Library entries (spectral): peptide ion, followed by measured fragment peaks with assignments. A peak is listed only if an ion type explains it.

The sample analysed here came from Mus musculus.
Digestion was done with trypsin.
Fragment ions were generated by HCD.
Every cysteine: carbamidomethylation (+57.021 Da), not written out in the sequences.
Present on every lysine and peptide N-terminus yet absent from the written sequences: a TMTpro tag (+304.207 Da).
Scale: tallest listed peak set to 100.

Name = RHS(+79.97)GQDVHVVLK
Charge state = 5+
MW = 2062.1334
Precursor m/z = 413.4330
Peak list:
(110.071,84) = H immonium, (209.139,4) = int VH-CO, (231.161,2) = b1++, (237.134,5) = int VH, (299.690,3) = b2++, (305.214,26) = cleaved tag, (334.201,12) = b3-H3PO4++, (336.202,4) = int VHV,
(355.831,6) = b6+++, (362.711,4) = b4-H3PO4++, (383.189,3) = b3++, (426.740,3) = b5-H3PO4++, (434.539,12) = b8+++, (451.319,72) = y1, (461.314,2) = b1, (484.254,100) = b6-H3PO4++,
(524.236,3) = b6-H2O++, (524.729,5) = b6-NH3++, (533.242,74) = b6++, (533.788,55) = b7-H3PO4++, (564.402,9) = y2, (574.263,3) = b7-NH3++, (582.776,58) = b7++, (602.317,28) = b8-H3PO4++,
(651.306,9) = b8++, (967.499,4) = b6-H3PO4, (1066.568,3) = b7-H3PO4
$$$$
P(correct): 0.99

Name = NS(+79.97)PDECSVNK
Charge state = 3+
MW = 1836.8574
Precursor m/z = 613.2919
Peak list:
(159.112,12) = int SV-CO, (187.107,3) = int SV, (213.086,6) = int PD, (220.074,4) = int CS-CO, (230.059,4) = int CS-H2O, (248.069,5) = int CS, (305.214,23) = cleaved tag, (342.129,7) = int PDE,
(419.256,27) = b1, (451.319,51) = y1, (488.277,60) = b2-H3PO4, (548.335,15) = y2-NH3, (565.361,100) = y2, (585.330,3) = b3-H3PO4, (586.254,6) = b2, (647.403,4) = y3-NH3,
(664.429,21) = y3, (700.356,29) = b4-H3PO4, (751.461,17) = y4, (798.333,28) = b4, (829.398,24) = b5-H3PO4, (899.380,3) = a5, (911.490,4) = y5, (927.375,22) = b5,
(989.428,3) = b6-H3PO4, (1156.427,7) = b7-H2O
$$$$
P(correct): 0.99